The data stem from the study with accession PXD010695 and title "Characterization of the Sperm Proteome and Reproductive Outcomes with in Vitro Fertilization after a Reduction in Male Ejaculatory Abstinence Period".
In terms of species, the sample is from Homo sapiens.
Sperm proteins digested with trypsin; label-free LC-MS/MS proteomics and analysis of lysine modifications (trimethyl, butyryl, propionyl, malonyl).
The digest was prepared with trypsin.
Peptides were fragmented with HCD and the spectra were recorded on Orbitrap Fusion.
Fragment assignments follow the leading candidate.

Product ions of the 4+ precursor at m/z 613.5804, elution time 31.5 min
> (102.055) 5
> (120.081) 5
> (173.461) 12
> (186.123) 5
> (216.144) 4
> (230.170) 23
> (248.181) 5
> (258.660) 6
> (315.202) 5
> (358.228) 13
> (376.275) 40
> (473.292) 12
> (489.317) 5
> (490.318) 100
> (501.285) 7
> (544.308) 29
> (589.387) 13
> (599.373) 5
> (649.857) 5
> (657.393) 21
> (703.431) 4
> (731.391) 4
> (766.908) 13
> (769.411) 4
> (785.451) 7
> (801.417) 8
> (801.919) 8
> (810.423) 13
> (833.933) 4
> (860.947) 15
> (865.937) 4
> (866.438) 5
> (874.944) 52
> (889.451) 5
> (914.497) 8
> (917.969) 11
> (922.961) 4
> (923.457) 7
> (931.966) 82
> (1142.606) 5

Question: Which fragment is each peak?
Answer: y1 +K[TMT6plex] (376.28), y2 +N (490.32), y3 +V (589.39), y4 +N (703.43), y11++ (769.41), y12++ +E (833.93), b1 +[TMT6plex]-Q (358.23), b2 +W (544.31), b3 +L (657.39), b4 +Q (785.45), b5 +E (914.50), b7 +ID (1142.61), b8++ +R (649.86), b9++ +Y (731.39), b10++ +A (766.91), b11++ +S (810.42), b12++ +E (874.94), b13++ +N (931.97), y2-NH3 (473.29), y13-NH3++ (889.45), b11-H2O++ (801.42), b12-H2O++ (865.94), b12-NH3++ (866.44), b13-H2O++ (922.96), b13-NH3++ (923.46), imm(E) (102.06), tag ion (230.17), b11-H2O++ M+1 (801.92)

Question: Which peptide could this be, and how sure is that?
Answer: [TMT6plex]-QWLQEIDRYASENVNK[TMT6plex], 99%

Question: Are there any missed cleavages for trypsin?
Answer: Missed cleavage count: 1; located after R8.

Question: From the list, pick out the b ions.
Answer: b1, b2, b3, b4, b5, b7, b8, b9, b10, b11, b12 and b13.

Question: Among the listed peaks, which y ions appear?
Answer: y1, y2, y3, y4, y11 and y12.

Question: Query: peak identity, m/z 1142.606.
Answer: m/z 1142.606 is due to b7, that is, the first 7 residues (QWLQEID), charge 1+.